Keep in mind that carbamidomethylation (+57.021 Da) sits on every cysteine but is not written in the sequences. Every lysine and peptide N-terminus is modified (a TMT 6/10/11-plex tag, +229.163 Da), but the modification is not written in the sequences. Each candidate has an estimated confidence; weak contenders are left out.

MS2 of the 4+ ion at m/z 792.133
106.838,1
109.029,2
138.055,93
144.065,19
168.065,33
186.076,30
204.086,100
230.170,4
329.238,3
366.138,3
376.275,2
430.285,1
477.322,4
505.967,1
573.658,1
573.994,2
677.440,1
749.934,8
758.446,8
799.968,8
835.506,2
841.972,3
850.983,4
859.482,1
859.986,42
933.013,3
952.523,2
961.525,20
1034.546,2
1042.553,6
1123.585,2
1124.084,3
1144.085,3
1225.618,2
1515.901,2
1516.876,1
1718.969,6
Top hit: VTHN[Glycan:HexNAc5Hex3Fuc1]GTSITK as its M+2 isotope
Match confidence: probable, 90%
Alternatives: n/a
Modifications: an N-glycan of composition HexNAc5Hex3Fuc1 on N4
Calculated mass: 3162.4955 Da
Order not fixed by the main ion series: H3-N4, G5-T6, S7-I8
Annotation: 376.28 = y1 | 477.32 = y2 | 677.44 = y4 | 835.51 = y6 | 329.24 = b1 | 430.29 = b2 | 1123.59 = b9-NH3 | 138.06 = HexNAc fragment oxonium | 144.07 = HexNAc fragment oxonium | 168.07 = HexNAc-2H2O oxonium | 186.08 = HexNAc-H2O oxonium | 204.09 = HexNAc oxonium | 366.14 = HexHexNAc oxonium | 505.97 = Y0+++ | 573.66 = Y1+++ | 758.45 = Y0++ | 859.99 = Y1++ | 933.01 = Y1+Fuc++ | 961.53 = Y2++ | 1034.55 = Y2+Fuc++ | 1042.55 = Y3++ | 1718.97 = Y1 | 230.17 = tag ion | 573.99 = Y1+++ isotope

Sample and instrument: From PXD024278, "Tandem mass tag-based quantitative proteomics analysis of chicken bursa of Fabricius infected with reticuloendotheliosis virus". Sampled organism(s): Gallus gallus. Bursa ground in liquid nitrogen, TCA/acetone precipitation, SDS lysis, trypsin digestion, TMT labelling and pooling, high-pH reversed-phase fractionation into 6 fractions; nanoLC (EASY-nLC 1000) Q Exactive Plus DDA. Sample details: strain: specific-pathogen-free chicken; material: bursa of Fabricius; fraction: 8. The proteins underwent trypsin digestion. The peptide ions were fragmented by HCD; the mass spectrometer was Q Exactive Plus.